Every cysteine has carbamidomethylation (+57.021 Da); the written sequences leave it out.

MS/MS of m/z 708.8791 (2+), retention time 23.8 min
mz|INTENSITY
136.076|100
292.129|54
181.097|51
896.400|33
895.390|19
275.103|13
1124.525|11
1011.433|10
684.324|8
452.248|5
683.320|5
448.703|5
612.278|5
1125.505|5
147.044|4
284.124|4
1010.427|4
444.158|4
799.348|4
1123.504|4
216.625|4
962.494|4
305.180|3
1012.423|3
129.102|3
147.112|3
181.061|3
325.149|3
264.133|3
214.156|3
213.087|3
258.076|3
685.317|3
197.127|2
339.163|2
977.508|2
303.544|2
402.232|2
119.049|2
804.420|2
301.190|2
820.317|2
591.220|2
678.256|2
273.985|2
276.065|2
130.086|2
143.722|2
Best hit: LNGGLGTTMGLTGPK
Est. probability: 90%
Modified residues: none
Chemical formula: C60H105N17O20S
Monoisotopic mass: 1415.7442 Da
Error: -0.4 ppm
Explained intensity: 5%
Bond coverage: 4 of 14
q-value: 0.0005
From protein: UTP--glucose-1-phosphate uridylyltransferase (H312_00480, A0A059F400)
Location: 91-105
Taxon: Anncaliia algerae
Observed mass: 1415.744 Da
Peak labels: 962.49 y10+, 129.10 y1-H2O+, 147.11 y1+, 325.15 b4-NH3+, 402.23 y4+, 804.42 y8+, 130.09 y1-NH3+
Probably co-isolated: YQIDPDACFSAK/2 at m/z 707.82, with 292.13 b2+, 305.18 y3+, 452.25 y4+, 612.28 y5+, 895.39 y8+, 1123.50 y10+

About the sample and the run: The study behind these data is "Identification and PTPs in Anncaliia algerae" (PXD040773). The sample comes from Anncaliia algerae. The sample: material: purified polar tubes from germinated spores; extract: sequential extract: 2.5% SDS, then 2.5% SDS with 100 mM DTT. The digesting enzyme was trypsin. Instrument = Q Exactive HF; fragmentation = HCD.